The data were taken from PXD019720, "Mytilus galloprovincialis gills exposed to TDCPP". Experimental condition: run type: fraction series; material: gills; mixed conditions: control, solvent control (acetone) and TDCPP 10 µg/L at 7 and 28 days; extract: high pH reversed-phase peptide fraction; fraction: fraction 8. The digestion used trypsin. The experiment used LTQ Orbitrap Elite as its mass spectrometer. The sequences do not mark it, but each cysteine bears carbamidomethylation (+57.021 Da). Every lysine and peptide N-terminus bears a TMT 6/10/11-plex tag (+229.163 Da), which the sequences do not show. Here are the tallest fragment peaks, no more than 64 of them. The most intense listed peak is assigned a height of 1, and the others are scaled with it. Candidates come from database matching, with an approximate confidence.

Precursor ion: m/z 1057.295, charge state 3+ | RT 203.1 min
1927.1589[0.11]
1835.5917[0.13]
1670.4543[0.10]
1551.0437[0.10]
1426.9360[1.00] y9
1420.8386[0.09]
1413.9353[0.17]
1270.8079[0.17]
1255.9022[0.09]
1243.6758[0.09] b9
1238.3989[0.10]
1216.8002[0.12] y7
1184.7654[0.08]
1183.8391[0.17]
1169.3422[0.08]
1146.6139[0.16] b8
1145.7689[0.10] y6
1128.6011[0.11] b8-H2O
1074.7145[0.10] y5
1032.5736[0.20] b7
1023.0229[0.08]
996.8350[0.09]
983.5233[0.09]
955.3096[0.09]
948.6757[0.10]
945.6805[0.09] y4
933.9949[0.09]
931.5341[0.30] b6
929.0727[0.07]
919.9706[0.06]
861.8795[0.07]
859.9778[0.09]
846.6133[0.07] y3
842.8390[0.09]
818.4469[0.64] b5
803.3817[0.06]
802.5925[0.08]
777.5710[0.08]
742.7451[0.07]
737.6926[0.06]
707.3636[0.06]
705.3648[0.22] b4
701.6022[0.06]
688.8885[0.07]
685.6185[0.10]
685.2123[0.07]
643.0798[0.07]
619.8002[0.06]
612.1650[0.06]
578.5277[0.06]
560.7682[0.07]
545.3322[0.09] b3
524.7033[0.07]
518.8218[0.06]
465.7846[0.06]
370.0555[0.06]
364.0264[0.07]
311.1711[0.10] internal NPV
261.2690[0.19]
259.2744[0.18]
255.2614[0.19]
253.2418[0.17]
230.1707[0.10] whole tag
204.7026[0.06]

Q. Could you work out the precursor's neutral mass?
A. That works out to 3168.863 Da: (m/z − 1.00728) × 3.

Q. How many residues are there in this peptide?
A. 23 amino acid residues.

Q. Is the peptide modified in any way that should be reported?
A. No, there is none to report.

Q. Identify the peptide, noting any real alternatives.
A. AMICIITNPVNSTVPIAAEVLKK
Probability correct: 99%
Next best: none

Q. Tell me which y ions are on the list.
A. y3, y4, y5, y6, y7 and y9.

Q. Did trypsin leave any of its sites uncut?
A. 1: after K22.

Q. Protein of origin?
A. Malate dehydrogenase (MGAL_10B042068, A0A8B6C2Y2), residues 139 to 161.

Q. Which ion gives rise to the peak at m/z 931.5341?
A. m/z 931.5341 is identified as b6, representing the first 6 residues (AMICII), charge 1+.